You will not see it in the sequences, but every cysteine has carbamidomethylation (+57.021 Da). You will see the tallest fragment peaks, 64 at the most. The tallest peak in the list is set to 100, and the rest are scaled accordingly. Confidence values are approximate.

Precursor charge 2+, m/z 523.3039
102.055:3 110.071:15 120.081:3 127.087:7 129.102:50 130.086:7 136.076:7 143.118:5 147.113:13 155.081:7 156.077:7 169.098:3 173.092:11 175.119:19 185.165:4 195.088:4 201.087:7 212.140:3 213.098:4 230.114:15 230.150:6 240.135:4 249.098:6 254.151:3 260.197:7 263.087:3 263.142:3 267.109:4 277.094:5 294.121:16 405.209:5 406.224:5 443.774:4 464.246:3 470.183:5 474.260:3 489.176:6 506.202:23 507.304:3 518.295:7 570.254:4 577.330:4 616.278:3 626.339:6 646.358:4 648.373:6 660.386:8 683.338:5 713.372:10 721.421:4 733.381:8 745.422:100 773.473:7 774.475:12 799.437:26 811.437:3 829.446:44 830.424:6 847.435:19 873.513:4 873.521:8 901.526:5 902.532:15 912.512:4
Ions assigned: 155.081 (b2-H2O), 173.092 (b2), 175.119 (y1), 464.246 (y4), 577.330 (y5), 648.373 (y6), 745.422 (y7), 873.513 (y8)
Candidates, best first:
- ATKPALTSTR | 99%
PTMs: none
Mass error: +0.5 ppm
Share of listed intensity explained: 25%
Bonds covered: 6 of 9
Source protein: Probable RNA-binding protein 19 (Rbm19, Q8R3C6)
Protein's organism: Mus musculus
Precursor neutral mass: 1044.593 Da
Residues the ladder does not order: A1-T2, T7-T9

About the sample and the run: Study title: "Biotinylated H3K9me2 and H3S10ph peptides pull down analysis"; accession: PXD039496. The sample was sourced from Mus musculus. Experimental condition: strain: EGFP-SSC cell line; material: spermatogonial stem cell lysate; treatment: H3S10ph peptide bait; time: 48 h differentiation co-culture; extract: biotin-streptavidin peptide pull-down, on-bead digest. Enzyme used for proteolysis: trypsin. Instrument for these spectra: Orbitrap Fusion Lumos. Fragment peaks have been charge-reduced to 1+ wherever their charge could be determined.